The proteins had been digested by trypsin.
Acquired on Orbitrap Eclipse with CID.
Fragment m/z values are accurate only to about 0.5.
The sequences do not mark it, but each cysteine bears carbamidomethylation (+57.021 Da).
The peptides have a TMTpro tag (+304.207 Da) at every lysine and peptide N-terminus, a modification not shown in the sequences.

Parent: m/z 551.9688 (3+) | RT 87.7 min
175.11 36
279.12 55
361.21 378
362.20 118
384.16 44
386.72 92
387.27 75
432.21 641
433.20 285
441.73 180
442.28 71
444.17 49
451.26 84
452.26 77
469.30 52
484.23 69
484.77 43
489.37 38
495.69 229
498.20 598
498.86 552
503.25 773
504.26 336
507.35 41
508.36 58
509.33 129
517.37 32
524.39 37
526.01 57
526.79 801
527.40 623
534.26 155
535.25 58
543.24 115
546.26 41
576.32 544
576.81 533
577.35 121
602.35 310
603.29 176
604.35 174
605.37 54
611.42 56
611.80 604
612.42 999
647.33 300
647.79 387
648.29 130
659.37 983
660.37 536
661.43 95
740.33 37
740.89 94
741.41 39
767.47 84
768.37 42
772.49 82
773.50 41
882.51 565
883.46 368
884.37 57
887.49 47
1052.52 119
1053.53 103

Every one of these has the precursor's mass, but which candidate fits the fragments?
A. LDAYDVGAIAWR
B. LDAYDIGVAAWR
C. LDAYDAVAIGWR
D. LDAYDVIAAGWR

B fits best. In terms of matched b and y ions, the counts are 11 for A, 15 for B, 12 for C and 11 for D.

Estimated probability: 99%
Assigned peaks: y(1) (175.11), y(2) (361.21), y(3) (432.21), y(4) (503.25), y(5) (602.35), y(6) (659.37), y(7) (772.49), y(7)²⁺ (386.72), y(8) (887.49), y(8)²⁺ (444.17), y(9)²⁺ (526.01), b(4) (767.47), b(5) (882.51), b(5)²⁺ (441.73), b(6)²⁺ (498.20), b(7) (1052.52), b(7)²⁺ (526.79), b(8)²⁺ (576.81), b(9)²⁺ (611.80), b(10)²⁺ (647.79), b(11)²⁺ (740.33), b(6)-H2O²⁺ (489.37), y(2) 13C (362.20), y(4) 13C (504.26), y(6) 13C (660.37), b(4) 13C (768.37), y(7) 13C (773.50), b(5) 13C (883.46)